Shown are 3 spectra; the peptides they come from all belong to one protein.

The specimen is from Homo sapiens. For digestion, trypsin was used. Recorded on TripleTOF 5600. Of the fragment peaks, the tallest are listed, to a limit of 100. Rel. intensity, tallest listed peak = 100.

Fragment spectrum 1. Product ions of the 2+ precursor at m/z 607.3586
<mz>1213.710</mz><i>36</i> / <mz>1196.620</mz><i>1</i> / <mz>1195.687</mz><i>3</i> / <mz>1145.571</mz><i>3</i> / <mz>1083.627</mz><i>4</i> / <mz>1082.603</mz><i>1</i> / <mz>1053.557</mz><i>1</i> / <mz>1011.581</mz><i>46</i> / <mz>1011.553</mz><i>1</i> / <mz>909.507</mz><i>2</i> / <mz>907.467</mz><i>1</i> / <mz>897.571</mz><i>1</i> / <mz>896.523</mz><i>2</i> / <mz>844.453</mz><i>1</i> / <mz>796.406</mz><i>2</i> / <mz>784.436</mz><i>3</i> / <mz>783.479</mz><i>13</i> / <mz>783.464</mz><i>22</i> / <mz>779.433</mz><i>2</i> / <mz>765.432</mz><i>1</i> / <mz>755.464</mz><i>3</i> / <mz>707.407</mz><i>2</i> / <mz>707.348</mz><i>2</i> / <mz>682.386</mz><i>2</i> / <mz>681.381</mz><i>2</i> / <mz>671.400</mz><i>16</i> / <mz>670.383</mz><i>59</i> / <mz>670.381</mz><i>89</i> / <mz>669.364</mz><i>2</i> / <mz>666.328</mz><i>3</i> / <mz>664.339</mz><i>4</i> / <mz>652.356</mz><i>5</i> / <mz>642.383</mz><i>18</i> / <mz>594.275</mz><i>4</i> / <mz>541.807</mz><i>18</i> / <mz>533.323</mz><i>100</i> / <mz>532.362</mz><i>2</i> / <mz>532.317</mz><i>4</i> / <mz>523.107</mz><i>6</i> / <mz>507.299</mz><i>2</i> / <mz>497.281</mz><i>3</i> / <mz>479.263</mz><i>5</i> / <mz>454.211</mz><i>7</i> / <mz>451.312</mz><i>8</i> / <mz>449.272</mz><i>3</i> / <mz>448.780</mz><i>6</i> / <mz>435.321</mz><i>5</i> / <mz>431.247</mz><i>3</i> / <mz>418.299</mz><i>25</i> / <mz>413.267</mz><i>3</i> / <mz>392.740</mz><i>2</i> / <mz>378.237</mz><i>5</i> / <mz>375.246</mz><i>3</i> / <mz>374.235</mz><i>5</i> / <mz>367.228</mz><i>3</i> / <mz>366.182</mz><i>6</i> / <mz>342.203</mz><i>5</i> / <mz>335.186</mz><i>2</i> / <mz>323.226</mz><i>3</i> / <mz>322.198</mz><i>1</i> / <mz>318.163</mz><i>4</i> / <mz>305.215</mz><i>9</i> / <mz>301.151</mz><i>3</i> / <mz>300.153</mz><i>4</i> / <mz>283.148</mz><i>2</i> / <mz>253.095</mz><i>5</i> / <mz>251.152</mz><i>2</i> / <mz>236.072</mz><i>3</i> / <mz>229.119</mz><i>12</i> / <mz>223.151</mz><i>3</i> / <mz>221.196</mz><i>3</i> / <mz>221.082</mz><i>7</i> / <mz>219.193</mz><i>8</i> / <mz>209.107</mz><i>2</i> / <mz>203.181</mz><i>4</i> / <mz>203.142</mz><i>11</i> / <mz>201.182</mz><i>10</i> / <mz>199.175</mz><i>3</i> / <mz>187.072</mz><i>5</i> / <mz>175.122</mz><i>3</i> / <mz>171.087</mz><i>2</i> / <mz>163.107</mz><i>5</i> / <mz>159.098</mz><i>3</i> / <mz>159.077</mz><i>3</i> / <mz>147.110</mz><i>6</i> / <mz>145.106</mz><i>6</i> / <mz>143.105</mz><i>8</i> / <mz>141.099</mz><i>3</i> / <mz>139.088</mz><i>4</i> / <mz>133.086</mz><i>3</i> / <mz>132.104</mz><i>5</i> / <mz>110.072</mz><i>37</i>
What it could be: {"[iTRAQ8plex]-IDHILDAL": "high"}
Assignments: b2 533.323, b3 670.383, b6 1011.581, Imm-H 110.072, precursor 1213.710, b1 418.299, b4 783.464, a3 642.383, b7++ 541.807, int LD 229.119, y2 203.142, intact tag 305.215, b5++ 448.780, y1 132.104, int ILD 342.203, int DH 253.095, int DHIL 479.263, int DA 187.072, y3 318.163, y3-H2O 300.153, int DA-CO 159.077, b6-H2O++ 497.281, y4 431.247, int HI 251.152, y6 681.381, y7 796.406, b7 1082.603

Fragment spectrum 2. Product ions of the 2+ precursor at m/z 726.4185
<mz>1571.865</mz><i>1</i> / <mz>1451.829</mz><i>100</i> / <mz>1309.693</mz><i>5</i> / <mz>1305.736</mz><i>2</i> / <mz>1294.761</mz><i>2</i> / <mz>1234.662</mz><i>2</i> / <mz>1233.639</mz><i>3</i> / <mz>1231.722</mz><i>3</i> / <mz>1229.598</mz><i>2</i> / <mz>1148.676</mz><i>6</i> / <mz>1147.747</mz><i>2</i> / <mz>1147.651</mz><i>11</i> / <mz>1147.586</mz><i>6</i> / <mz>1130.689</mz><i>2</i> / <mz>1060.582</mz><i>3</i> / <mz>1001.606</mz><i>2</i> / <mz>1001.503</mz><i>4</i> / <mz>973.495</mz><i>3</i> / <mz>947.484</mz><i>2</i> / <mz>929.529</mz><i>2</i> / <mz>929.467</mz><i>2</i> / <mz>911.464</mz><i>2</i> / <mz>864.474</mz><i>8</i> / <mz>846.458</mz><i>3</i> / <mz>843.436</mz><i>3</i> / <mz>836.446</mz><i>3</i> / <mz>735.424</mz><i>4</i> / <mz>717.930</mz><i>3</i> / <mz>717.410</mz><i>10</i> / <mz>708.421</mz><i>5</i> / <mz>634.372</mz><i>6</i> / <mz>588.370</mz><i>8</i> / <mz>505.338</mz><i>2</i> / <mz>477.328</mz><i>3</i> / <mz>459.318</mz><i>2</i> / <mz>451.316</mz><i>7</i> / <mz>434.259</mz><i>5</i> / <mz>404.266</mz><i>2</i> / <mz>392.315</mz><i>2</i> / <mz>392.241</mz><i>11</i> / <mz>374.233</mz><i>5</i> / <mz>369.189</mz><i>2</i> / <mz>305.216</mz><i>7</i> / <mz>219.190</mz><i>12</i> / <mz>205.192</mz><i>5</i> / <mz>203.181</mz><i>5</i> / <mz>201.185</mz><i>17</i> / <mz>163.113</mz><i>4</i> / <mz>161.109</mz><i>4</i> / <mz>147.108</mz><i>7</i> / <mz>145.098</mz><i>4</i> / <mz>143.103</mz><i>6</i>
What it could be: {"[iTRAQ8plex]-SLETEHK[iTRAQ8plex]": "high"}
Assignments: precursor 1451.829, b1 392.241, y3 717.410, y2 588.370, b5 864.474, y1 451.316, b3 634.372, b4 735.424, b6 1001.503, y6 1060.582, a2 477.328, b5-H2O 846.458, b2 505.338

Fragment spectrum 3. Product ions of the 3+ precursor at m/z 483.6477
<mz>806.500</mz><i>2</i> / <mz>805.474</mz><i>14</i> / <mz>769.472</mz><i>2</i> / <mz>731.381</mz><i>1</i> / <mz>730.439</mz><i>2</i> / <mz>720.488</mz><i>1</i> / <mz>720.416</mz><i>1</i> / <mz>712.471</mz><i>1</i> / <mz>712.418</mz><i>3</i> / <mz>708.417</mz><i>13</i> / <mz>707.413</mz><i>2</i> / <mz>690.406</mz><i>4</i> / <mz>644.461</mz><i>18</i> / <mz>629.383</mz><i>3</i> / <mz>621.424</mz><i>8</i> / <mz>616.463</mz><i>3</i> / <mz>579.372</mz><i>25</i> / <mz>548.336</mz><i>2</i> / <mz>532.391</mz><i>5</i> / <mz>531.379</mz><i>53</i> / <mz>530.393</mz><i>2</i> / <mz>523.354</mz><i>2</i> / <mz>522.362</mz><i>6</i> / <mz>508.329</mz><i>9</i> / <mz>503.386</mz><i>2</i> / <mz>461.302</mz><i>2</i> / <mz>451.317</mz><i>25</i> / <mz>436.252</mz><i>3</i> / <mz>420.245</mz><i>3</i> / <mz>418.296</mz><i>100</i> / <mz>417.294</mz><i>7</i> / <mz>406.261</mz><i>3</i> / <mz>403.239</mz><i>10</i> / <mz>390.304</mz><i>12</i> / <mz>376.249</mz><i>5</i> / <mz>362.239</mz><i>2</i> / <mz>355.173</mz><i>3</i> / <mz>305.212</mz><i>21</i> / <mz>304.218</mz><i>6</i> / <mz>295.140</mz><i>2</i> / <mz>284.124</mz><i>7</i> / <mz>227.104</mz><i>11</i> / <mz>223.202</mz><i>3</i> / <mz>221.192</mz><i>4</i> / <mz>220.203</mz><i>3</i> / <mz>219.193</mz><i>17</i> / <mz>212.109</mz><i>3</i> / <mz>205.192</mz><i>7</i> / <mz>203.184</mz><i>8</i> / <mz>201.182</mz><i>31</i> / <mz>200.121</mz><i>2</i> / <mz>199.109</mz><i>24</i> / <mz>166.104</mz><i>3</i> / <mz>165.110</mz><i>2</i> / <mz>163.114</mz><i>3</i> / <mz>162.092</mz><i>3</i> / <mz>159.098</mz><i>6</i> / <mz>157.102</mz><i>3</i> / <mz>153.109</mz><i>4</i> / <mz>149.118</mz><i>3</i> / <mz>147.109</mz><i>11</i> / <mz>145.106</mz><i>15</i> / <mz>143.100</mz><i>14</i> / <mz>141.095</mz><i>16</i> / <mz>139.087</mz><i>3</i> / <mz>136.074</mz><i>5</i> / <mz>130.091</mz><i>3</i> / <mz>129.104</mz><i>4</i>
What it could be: {"[iTRAQ8plex]-IILPEGAK[iTRAQ8plex]": "high"}
Assignments: b1 418.296, b2 531.379, y1 451.317, y3 579.372, intact tag 305.212, b3 644.461, y5 805.474, y4 708.417, a1 390.304, int PE 227.104, y5++ 403.239, int PEG 284.124, y4-H2O 690.406, a3 616.463, a2 503.386

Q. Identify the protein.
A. Dolichyl-diphosphooligosaccharide--protein glycosyltransferase subunit 1 (RPN1, P04843).

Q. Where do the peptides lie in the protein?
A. IILPEGAK (372-379), SLETEHK (518-524), IDHILDAL (600-607).

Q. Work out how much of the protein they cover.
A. 23 of 607 residues covered (4%).